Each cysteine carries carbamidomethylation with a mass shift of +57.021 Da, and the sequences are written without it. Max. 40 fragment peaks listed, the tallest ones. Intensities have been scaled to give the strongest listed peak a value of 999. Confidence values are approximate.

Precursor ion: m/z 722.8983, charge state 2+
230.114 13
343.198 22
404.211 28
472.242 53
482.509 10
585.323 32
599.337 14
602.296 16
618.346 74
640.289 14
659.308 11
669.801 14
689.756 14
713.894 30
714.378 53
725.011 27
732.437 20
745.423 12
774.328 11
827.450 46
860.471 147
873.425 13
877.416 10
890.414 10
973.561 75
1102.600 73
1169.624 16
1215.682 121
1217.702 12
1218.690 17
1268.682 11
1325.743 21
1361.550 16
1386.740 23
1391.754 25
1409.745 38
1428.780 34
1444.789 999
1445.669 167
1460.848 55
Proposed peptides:
#1 TQLELELK[hydroxyisobutyryl]QEK 0.90
Modified residues: hydroxyisobutyrylation on K8
Monoisotopic mass: 1443.7821 Da
Mass error: -0.0 ppm
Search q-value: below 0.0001
Precursor neutral mass: 1443.782 Da
Residues the ladder does not order: T1-Q2, E6-L7, Q9-K11
Peak annotations:
- 1444.789: precursor
- 860.471: y6
- 1215.682: y9
- 973.561: y7
- 618.346: y4
- 1102.600: y8
- 472.242: b4
- 827.450: b7
- 585.323: b5
- 713.894: precursor-H2O(2+)
- 404.211: y3
- 343.198: b3
- 1325.743: y10-H2O
- 599.337: y9-H2O(2+)
- 230.114: b2

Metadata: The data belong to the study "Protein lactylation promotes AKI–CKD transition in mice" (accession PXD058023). The sample under study is from Mus musculus. Experimental condition: material: kidney. The digestion used trypsin. Source instrument: timsTOF Pro. The software merged each recognised isotope cluster into one peak at charge 1.